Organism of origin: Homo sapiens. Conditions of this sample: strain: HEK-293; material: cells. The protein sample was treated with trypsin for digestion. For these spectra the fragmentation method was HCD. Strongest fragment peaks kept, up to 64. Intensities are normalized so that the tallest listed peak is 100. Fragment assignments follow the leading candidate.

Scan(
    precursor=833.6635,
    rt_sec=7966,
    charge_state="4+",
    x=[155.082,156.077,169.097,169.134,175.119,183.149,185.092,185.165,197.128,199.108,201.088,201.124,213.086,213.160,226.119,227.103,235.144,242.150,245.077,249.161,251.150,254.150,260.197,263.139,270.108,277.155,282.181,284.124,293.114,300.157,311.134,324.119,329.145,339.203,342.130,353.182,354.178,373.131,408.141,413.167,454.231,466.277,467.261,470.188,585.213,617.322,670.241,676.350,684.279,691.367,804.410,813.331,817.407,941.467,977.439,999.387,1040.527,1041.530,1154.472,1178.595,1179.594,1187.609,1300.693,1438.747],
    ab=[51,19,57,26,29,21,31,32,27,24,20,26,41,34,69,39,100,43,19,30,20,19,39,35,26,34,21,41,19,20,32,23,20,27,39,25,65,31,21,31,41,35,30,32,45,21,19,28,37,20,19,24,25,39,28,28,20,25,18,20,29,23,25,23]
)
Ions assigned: 260.197 y2 +LK, 676.350 y6, 804.410 y7 +Q, 941.467 y8 +H, 1040.527 y9 +V, 1187.609 y10 +F, 1300.693 y11 +L, 213.086 b2 +DP, 342.130 b3 +E, 413.167 b4 +A, 470.188 b5 +G, 585.213 b6 +D, 684.279 b7 +V, 813.331 b8 +E, 999.387 b10 +AD, 324.119 b3-H2O, 185.092 a2, 242.150 internal GLA, 270.108 internal DPG, 284.124 internal ADP, 300.157 internal VEA, 339.203 internal LPQ, 354.178 internal PQQ, 454.231 internal DLPQ, 467.261 internal LPQQ, 1041.530 y9 13C
Putative IDs:
* DPEAGDVEADPGLADLPQQLLFVHQGETELK [confident, 99%]
Modified residues: none; Calculated mass: 3330.6256 Da; Matched intensity: 43%; Bond coverage: 15 of 30